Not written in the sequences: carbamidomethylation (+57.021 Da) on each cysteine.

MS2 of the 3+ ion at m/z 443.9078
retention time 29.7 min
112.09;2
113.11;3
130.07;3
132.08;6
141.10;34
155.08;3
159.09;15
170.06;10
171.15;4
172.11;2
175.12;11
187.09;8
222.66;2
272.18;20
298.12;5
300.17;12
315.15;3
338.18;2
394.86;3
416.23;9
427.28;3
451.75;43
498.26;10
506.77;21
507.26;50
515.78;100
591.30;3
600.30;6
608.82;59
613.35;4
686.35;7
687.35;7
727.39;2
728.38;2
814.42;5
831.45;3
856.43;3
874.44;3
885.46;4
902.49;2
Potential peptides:
1. IWQASNGELRR (almost certain)
PTMs: none; Elemental formula: C57H92N20O17; Precursor mass error: +5.0 ppm; Organism: Homo sapiens; Measured neutral mass: 1328.702 Da
Peak identities:
- 175.12: y1
- 222.66: y3++
- 831.45: y7
- 416.23: y7++
- 902.49: y8
- 451.75: y8++
- 515.78: y9++
- 608.82: y10++
- 300.17: b2
- 427.28: y3-NH3
- 613.35: y5-NH3
- 727.39: y6-NH3
- 814.42: y7-NH3
- 885.46: y8-NH3
- 506.77: y9-H2O++
- 507.26: y9-NH3++
- 600.30: y10-NH3++
- 272.18: a2
- 315.15: internal WQ
- 112.09: imm R-NH3
- 159.09: imm W

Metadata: Sample origin: Homo sapiens. Digest: trypsin. Method used for fragmentation: HCD.